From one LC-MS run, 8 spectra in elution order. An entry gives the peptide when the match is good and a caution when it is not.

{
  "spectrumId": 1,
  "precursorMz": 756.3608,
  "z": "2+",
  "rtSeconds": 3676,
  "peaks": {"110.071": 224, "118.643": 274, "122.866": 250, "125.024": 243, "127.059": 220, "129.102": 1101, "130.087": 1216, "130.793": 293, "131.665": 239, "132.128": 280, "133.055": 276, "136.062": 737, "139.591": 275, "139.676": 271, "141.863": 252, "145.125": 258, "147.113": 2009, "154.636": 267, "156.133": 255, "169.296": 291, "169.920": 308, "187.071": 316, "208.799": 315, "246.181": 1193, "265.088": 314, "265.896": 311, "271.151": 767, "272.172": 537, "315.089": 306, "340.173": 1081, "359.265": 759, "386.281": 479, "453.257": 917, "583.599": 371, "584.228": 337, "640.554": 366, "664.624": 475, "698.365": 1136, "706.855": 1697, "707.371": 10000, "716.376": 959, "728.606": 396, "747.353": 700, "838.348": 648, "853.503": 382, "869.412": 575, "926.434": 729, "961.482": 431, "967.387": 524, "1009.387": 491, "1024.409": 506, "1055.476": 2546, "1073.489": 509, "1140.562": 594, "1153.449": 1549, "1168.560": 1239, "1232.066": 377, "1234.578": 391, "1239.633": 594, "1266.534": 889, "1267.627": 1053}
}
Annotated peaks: y1 147.113 | y2 246.181 | y3 359.265 | y9 961.482 | b2 271.151 | b7 838.348 | b8 967.387 | b9 1024.409 | b10 1153.449 | b11 1266.534 | y1-H2O 129.102 | y1-NH3 130.087 | b3-H3PO4 340.173 | b4-H3PO4 453.257 | b8-H3PO4 869.412 | b9-H3PO4 926.434 | b10-H3PO4 1055.476 | b11-H3PO4 1168.560 | b12-H3PO4 1267.627 | precursor-H3PO4^2 707.371 | precursor-H2O^2 747.353 | int GE 187.071
Interpretation: RNS[Phospho]LTGEEGELVK - very high, 99%
Modified residues: phosphorylation on S3 | Error: +2.8 ppm | Matched intensity: 65% | Protein: Sphingosine-1-phosphate phosphatase 1 (Sgpp1, Q9JI99) | Protein positions: 99-111

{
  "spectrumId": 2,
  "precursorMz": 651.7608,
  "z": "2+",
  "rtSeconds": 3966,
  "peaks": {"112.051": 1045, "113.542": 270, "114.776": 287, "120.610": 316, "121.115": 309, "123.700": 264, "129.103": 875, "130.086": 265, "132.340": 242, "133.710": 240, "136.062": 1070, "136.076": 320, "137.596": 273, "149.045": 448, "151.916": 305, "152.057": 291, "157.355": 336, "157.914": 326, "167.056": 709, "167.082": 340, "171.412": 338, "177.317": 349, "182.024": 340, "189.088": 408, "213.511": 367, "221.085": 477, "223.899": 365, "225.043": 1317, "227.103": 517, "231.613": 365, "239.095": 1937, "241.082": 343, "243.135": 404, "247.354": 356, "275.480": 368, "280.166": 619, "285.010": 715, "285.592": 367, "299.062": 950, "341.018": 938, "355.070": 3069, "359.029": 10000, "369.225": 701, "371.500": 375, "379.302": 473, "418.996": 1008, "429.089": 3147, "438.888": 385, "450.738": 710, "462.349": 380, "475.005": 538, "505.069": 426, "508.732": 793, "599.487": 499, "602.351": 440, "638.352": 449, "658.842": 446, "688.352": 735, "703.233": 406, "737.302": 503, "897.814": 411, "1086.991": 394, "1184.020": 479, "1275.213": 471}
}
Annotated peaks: y3 369.225 | y6 737.302 | b2 189.088 | y9-H3PO4^2 508.732
Interpretation: STS[Phospho]PINSS[Phospho]PPR - moderate, 70% or STS[Phospho]PINS[Phospho]SPPR - very low, 15%
Too few site-determining ions to place the modification firmly.
Protein: DNA polymerase zeta catalytic subunit (Rev3l, Q61493) | Protein positions: 1116-1126

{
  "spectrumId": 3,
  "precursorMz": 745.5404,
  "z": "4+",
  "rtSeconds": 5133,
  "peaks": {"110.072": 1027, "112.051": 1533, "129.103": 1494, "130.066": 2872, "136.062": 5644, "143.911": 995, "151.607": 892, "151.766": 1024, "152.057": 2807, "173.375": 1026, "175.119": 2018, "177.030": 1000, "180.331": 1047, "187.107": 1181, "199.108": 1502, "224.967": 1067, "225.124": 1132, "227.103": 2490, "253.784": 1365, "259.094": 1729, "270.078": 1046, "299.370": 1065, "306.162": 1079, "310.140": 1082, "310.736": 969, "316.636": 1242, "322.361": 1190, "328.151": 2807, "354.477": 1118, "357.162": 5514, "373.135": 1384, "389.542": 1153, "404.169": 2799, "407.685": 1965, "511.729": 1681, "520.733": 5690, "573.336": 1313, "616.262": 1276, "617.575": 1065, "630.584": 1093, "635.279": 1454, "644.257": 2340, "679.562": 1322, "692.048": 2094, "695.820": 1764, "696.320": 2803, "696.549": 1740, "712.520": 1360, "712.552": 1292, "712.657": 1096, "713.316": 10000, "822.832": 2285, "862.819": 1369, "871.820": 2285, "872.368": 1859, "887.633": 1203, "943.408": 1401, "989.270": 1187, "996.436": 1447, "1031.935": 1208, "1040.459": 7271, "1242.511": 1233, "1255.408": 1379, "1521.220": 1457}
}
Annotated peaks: y1 175.119 | y5 616.262 | y6 713.316 | y6^2 357.162 | y7^2 407.685 | y8 943.408 | y9 1040.459 | y9^2 520.733 | b3 404.169 | y9-H2O^2 511.729 | b15-H3PO4^2 871.820 | int PET-H2O 310.140 | int PET 328.151 | imm. H 110.072
Interpretation: EHHPEEGFS[Phospho]GS[Phospho]EVEEVPETPC[Carbamidomethyl]GSHR - high, 90%
Modified residues: phosphorylation on S9, phosphorylation on S11 and carbamidomethylation on C21 | Error: +3.7 ppm | Matched intensity: 38%

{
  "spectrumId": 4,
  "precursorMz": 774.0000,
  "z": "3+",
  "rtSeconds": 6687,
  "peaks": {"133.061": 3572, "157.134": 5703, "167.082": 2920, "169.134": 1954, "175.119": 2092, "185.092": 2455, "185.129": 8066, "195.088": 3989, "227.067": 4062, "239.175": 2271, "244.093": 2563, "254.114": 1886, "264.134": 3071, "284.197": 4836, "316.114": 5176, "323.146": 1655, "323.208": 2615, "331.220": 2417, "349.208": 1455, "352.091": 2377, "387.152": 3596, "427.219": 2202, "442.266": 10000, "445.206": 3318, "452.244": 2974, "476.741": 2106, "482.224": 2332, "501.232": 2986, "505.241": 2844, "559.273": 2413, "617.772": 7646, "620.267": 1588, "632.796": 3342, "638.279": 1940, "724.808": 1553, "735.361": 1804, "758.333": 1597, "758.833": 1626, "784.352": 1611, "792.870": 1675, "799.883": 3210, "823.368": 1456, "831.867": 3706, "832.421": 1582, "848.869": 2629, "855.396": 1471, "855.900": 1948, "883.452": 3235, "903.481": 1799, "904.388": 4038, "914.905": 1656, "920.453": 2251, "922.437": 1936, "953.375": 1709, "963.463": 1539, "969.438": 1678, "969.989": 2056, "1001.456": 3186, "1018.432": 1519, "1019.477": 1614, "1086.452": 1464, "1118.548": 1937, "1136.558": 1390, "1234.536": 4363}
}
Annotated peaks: y4 442.266 | y8 883.452 | y11 1234.536 | y11^2 617.772 | y15^2 792.870 | b3 352.091 | b11 1086.452 | y9-H3PO4^2 476.741 | y11-H3PO4 1136.558 | y15-NH3^2 784.352 | b3-H3PO4 254.114 | b7-H3PO4 638.279 | int PPATD 482.224
Interpretation: SS[Phospho]PPATDPGPVPSS[Phospho]PSQEPPTK - low, 45% or S[Phospho]SPPATDPGPVPSS[Phospho]PSQEPPTK - very low, 35% or SSPPAT[Phospho]DPGPVPSS[Phospho]PSQEPPTK - very low, 5% or none of these - very low, 15%
Too few site-determining ions to place the modification firmly.
Protein: UBX domain-containing protein 1 (Ubxn1, Q922Y1) | Protein positions: 187-208

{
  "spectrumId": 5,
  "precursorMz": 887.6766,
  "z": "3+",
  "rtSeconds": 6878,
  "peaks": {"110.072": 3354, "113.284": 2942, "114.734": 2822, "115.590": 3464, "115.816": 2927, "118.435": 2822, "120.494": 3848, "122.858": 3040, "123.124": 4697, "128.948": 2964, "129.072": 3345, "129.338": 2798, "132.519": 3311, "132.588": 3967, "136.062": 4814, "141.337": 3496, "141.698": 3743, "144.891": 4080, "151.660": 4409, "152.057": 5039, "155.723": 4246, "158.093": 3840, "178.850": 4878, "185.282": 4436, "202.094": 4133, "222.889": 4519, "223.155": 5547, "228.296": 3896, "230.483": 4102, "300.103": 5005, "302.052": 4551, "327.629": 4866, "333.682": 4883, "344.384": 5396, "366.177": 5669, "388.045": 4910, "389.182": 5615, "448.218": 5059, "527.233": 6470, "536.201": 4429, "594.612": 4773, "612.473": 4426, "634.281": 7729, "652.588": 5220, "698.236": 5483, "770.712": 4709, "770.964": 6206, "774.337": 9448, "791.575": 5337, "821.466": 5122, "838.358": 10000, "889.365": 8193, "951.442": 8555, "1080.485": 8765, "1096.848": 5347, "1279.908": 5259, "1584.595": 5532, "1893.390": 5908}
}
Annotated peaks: y4 448.218 | y6 634.281 | b3 366.177 | b7 838.358 | b8 951.442 | b9 1080.485 | y1-NH3 158.093 | y8-H3PO4 774.337 | y9-H3PO4 889.365 | a2 223.155 | imm. H 110.072
Interpretation: IHDLEDDLEM[Oxidation]SSDASDAS[Phospho]GEEGSR - high, 90%
Modified residues: oxidation on M10 and phosphorylation on S18 | Error: +0.4 ppm | Matched intensity: 27% | Protein: General transcription factor IIF subunit 1 (Gtf2f1, Q3THK3) | Protein positions: 207-230

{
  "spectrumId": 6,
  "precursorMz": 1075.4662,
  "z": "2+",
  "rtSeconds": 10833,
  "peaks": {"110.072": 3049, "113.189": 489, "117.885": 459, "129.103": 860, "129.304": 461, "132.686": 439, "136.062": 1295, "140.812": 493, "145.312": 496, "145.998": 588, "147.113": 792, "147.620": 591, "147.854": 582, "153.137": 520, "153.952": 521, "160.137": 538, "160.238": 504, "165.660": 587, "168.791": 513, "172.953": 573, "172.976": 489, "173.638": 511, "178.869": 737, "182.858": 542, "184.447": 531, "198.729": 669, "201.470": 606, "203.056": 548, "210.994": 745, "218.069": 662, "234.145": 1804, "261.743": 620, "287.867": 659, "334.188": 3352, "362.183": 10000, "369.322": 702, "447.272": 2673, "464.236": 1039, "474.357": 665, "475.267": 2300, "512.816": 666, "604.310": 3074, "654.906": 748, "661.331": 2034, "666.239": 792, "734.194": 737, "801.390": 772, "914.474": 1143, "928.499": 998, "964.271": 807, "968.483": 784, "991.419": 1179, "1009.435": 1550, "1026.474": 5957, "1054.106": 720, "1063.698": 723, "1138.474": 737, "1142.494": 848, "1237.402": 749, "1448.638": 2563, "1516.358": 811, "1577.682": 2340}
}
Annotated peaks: y1 147.113 | y2 234.145 | y4 464.236 | y9 1009.435 | y10 1138.474 | b3 362.183 | b4 475.267 | b5 604.310 | b6 661.331 | y1-H2O 129.103 | y9-H2O 991.419 | y14-H3PO4 1448.638 | y15-H3PO4 1577.682 | b8-H3PO4 801.390 | b9-H3PO4 914.474 | a3 334.188 | a4 447.272 | precursor-H3PO4^2 1026.474 | imm. H 110.072
Interpretation: [Gln->pyro-Glu]-QLHIEGAS[Phospho]LELSDDDTESK - very high, 98%
Modified residues: cyclisation to pyroglutamate on the N-terminus and phosphorylation on S8 | Error: +3.6 ppm | Matched intensity: 63% | Protein: Myosin-10 (Myh10, Q61879) | Protein positions: 1945-1963

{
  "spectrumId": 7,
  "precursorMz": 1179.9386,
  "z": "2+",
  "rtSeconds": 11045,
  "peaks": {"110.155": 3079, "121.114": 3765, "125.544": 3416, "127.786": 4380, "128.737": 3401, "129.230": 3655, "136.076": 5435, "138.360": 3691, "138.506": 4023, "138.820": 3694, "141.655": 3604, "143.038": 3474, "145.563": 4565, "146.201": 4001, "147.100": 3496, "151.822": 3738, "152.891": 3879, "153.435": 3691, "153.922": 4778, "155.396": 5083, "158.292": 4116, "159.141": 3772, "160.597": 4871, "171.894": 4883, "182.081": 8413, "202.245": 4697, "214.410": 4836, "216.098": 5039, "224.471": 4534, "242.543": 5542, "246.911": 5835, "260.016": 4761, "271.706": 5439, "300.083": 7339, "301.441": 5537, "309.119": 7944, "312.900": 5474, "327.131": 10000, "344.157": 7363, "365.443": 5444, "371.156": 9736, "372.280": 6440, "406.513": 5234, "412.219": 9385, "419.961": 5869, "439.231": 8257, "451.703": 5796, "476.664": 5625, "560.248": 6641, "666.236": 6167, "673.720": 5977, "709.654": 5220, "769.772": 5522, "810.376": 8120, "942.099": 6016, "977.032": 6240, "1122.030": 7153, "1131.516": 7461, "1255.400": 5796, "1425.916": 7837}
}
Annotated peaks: y1 182.081 | b2 216.098 | b3 344.157 | b3-NH3 327.131 | b4-H2O 439.231 | b7-NH3 810.376 | imm. Y 136.076
Interpretation: QSQIQNQQS[Phospho]S[Phospho]DLDSDVEDY - very low, 25% or QSQIQNQQS[Phospho]SDLDS[Phospho]DVEDY - very low, 20% or QSQIQNQQSS[Phospho]DLDS[Phospho]DVEDY - very low, 10% or none of these - low, 45%
Too few site-determining ions to place the modification firmly.

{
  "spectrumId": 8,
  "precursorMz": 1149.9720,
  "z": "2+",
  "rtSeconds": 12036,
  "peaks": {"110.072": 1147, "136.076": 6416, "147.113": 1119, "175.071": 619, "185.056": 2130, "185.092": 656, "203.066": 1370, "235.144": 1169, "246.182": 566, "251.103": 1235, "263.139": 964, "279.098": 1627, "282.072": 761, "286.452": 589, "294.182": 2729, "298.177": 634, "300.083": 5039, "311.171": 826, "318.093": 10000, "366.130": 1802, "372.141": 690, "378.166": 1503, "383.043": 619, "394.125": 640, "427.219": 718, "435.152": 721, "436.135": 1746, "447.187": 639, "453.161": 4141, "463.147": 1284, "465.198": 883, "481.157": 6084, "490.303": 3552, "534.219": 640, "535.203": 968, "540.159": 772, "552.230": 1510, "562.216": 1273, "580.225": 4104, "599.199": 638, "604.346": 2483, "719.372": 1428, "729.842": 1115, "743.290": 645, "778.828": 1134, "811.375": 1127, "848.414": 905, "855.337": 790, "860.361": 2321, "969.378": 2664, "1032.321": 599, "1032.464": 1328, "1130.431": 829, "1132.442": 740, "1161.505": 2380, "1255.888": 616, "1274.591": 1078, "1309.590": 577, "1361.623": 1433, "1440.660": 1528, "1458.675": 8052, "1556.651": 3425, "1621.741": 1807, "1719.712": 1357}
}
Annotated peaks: y1 147.113 | y2 294.182 | y4 490.303 | y5 604.346 | y6 719.372 | y7 848.414 | y9 1130.431 | y13 1556.651 | y13^2 778.828 | y14 1719.712 | y14^2 860.361 | b2 203.066 | b3 318.093 | b4 481.157 | b5 580.225 | b6 743.290 | y9-H3PO4 1032.464 | y10-H3PO4 1161.505 | y11-H3PO4 1274.591 | y12-H3PO4 1361.623 | y13-H3PO4 1458.675 | y13-H3PO4^2 729.842 | y14-H3PO4 1621.741 | y14-H3PO4^2 811.375 | b2-H2O 185.056 | b3-H2O 300.083 | b4-H2O 463.147 | b5-H2O 562.216 | a2 175.071 | a4 453.161 | a5 552.230 | int PS 185.092 | int YV-CO 235.144 | int DY-CO 251.103 | int YV 263.139 | int DY 279.098 | int PSL 298.177 | int NPV 311.171 | int SDY 366.130 | int DYV 378.166 | int PSLE 427.219 | int SDYV 465.198 | imm. Y 136.076
Interpretation: DSDYVYPSLES[Phospho]DEDNPVFK - very high, 99%
Modified residues: phosphorylation on S11 | Error: +1.8 ppm | Matched intensity: 84% | Protein: Lysine-specific demethylase PHF2 (Phf2, Q9WTU0) | Protein positions: 866-884

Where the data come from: The material is from Mus musculus. Sample details: material: cerebellar neural progenitor cells (primary culture); extract: phosphopeptides. Protease for the digest: trypsin. The experiment used LTQ Orbitrap Elite as its mass spectrometer.